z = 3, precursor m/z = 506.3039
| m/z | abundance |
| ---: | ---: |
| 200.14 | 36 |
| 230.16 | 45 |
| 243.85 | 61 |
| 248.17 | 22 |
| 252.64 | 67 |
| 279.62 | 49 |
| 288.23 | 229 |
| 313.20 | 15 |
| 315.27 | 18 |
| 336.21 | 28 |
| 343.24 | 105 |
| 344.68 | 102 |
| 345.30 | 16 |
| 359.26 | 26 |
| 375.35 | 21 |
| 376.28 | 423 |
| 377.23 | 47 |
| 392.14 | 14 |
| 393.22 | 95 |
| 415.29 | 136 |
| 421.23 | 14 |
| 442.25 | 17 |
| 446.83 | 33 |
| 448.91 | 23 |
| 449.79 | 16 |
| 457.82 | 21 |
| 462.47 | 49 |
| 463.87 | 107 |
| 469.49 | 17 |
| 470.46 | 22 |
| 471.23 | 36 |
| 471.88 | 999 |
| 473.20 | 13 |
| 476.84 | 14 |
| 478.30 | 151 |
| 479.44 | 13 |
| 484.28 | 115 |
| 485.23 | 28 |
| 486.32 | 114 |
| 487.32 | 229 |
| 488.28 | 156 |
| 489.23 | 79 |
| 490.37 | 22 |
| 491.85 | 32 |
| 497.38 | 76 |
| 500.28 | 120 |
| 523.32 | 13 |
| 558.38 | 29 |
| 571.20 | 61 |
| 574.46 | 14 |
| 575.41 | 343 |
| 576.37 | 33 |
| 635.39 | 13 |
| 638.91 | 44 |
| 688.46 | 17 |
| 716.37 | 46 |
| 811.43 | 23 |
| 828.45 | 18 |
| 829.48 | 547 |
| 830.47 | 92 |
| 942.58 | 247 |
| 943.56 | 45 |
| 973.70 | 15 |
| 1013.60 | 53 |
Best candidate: [TMT6plex]-LEDELIAQK[TMT6plex]
Estimated confidence: firm
Modifications: a TMT 6/10/11-plex tag on the N-terminus and a TMT 6/10/11-plex tag on K9
Chemical formula: C62[13C]8H119N13[15N]2O21
Share of listed intensity explained: 70%
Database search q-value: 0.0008
Organism: Homo sapiens
Measured neutral mass: 1515.890 Da
Residues the ladder does not order: E2-E4
Ion assignments: y1 376.28, y3 575.41, y3++ 288.23, y4 688.46, y4++ 344.68, b1 343.24, b4 716.37, b5 829.48, b5++ 415.29, b6 942.58, b6++ 471.88, b7 1013.60, y2-H2O 486.32, y2-NH3 487.32, y3-NH3 558.38, b5-H2O 811.43, precursor-H2O+++ 500.28, y1 isotope 377.23, y3 isotope 576.37, b5 isotope 830.47, b6 isotope 943.56

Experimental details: The sample was obtained from Homo sapiens. Recorded for this sample: fraction: 18. The digesting enzyme was trypsin. The peptide ions were fragmented by CID; the mass spectrometer was Orbitrap Fusion Lumos. Fragment masses are of low resolution, good to about 0.5 m/z.